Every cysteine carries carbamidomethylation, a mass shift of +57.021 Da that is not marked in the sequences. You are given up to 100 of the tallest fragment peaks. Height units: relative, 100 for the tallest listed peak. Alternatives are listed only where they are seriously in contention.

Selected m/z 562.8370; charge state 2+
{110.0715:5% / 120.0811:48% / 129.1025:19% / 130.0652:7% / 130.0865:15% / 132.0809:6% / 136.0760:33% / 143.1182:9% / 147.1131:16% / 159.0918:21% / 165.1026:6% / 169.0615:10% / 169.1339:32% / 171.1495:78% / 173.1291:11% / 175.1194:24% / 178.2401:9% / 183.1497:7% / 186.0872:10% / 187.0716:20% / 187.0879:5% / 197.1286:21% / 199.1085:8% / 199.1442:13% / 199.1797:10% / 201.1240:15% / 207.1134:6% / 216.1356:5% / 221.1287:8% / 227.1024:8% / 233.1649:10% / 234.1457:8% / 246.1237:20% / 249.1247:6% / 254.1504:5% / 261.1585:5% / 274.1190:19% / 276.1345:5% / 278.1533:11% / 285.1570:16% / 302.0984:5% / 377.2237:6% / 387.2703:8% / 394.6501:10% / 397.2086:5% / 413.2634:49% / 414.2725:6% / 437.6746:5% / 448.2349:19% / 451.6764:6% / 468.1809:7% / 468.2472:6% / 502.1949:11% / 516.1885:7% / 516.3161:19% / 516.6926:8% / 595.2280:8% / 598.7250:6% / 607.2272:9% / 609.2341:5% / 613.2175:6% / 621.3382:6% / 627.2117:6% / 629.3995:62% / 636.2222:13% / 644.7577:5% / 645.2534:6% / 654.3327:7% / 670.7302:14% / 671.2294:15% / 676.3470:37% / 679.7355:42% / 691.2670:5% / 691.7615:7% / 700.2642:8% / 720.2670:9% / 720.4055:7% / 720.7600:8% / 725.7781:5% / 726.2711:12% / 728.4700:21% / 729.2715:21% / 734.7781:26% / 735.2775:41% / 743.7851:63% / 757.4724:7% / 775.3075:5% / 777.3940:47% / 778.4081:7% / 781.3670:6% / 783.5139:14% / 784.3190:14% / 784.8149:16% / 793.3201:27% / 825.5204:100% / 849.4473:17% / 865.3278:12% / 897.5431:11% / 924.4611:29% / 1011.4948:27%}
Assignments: b2-H2O (169.0615) | y1 (175.1194) | b2 (187.0716) | y3 (387.2703) | b4 (397.2086) | y7++ (413.2634) | y4 (516.3161) | y5 (629.3995) | y6 (728.4700) | y7 (825.5204)
Assignment: EGLPVIEVLR (confidence 99%)
Modifications: none | Theoretical neutral mass: 1123.6601 Da | Precursor error: -0.6 ppm | Explained intensity: 20% | Cleavages seen: 7 of 9 | Observed mass: 1123.659 Da | Residues whose order the peaks leave open: E1-G2, V8-L9

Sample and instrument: The sample was obtained from Moorella thermoacetica ATCC 39073. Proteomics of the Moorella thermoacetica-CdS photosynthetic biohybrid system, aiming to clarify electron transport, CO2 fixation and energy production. The sample: strain: ATCC 39073. Protease for the digest: trypsin. Spectra were acquired by HCD fragmentation; the instrument was Orbitrap Fusion Lumos.